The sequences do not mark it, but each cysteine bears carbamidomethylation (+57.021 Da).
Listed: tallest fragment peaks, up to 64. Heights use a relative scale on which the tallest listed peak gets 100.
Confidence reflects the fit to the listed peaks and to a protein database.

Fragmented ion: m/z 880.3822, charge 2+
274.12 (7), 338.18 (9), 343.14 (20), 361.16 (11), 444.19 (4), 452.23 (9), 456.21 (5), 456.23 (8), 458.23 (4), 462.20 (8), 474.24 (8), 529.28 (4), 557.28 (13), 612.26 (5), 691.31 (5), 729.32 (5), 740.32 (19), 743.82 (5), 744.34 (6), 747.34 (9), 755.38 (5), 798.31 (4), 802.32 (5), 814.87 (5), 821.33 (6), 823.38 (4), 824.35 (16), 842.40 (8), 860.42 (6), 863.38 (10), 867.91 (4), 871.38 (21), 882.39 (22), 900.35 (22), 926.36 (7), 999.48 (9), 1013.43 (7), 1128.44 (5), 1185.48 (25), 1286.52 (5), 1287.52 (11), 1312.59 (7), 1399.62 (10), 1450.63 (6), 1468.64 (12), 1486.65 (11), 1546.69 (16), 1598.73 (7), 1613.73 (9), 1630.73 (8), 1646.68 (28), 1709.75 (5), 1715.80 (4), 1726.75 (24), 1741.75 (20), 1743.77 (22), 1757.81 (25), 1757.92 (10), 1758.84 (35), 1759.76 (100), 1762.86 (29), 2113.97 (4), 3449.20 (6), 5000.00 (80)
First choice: ICSLTGDLCQCNYR - almost certain
Modifications: only the fixed ones
Chemical formula: C70H114N22O25S3
Error: +0.6 ppm
Intensity explained: 47%
Backbone bonds with an ion: 12 of 13
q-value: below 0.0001
Observed mass: 1758.750 Da
Peak identities:
274.12 7 b(2)
338.18 9 y(2)
343.14 20 b(3)-H2O
361.16 11 b(3)
444.19 4 ?
452.23 9 y(3)
456.21 5 ?
456.23 8 b(4)-H2O
458.23 4 ?
462.20 8 int. CSLT
474.24 8 b(4)
529.28 4 ?
557.28 13 b(5)-H2O
612.26 5 y(4)
691.31 5 y(11)-H2O++
729.32 5 b(7)-H2O
740.32 19 y(5)
743.82 5 y(12)++
744.34 6 ?
747.34 9 b(7)
755.38 5 ?
798.31 4 ?
802.32 5 ?
814.87 5 ?
821.33 6 ?
823.38 4 ?
824.35 16 ?
842.40 8 b(8)-H2O
860.42 6 b(8)
863.38 10 ?
867.91 4 ?
871.38 21 prec-H2O++
882.39 22 ?
900.35 22 y(6)
926.36 7 ?
999.48 9 ?
1013.43 7 y(7)
1128.44 5 y(8)
1185.48 25 y(9)
1286.52 5 y(10)
1287.52 11 ?
1312.59 7 ?
1399.62 10 y(11)
1450.63 6 ?
1468.64 12 y(12)-H2O
1486.65 11 y(12)
1546.69 16 ?
1598.73 7 ?
1613.73 9 ?
1630.73 8 ?
1646.68 28 y(13)
1709.75 5 ?
1715.80 4 ?
1726.75 24 ?
1741.75 20 ?
1743.77 22 ?
1757.81 25 ?
1757.92 10 ?
1758.84 35 ?
1759.76 100 prec
1762.86 29 ?
2113.97 4 ?
3449.20 6 ?
5000.00 80 ?

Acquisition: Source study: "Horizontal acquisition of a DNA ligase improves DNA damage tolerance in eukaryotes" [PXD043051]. The biological source of the sample is Adineta vaga. Conditions of this sample: material: whole animal soluble protein extract. The enzyme used for digestion was trypsin. The peptides were measured on timsTOF Pro.